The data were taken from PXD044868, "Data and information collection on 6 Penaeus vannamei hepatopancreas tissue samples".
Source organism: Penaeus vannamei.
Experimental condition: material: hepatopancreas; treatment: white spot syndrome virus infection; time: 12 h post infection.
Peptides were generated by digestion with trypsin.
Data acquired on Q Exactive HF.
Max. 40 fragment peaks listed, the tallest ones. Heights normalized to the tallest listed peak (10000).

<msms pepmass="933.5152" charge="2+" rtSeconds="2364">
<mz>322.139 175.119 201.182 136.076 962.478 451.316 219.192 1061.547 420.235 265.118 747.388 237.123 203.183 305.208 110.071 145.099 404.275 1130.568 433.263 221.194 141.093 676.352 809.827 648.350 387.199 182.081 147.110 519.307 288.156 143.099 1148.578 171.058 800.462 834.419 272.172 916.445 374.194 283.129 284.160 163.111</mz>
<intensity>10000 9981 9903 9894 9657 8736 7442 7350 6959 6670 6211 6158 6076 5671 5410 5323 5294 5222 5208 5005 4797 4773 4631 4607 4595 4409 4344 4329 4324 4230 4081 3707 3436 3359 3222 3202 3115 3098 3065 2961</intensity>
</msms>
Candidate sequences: {"(itraq8)-VDEIFGTPHDK(itraq8)": "90%"}
Elemental formula: C70[13C]14H132N20[15N]2O25
Calculated monoisotopic mass: 1865.0144 Da
Backbone bonds with an ion: 5 of 10
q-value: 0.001
Protein: H/ACA ribonucleoprotein complex subunit (C7M84_016043, A0A423SP14)
Location: 73-83
Precursor neutral mass: 1865.016 Da
Order not fixed by the main ion series: I4-T7, P8-D10
Matched peaks: {"Imm-H": 110.071, "b_1": 404.275, "y_1": 451.316, "b_2": 519.307, "b_3": 648.350, "y_4": 800.462}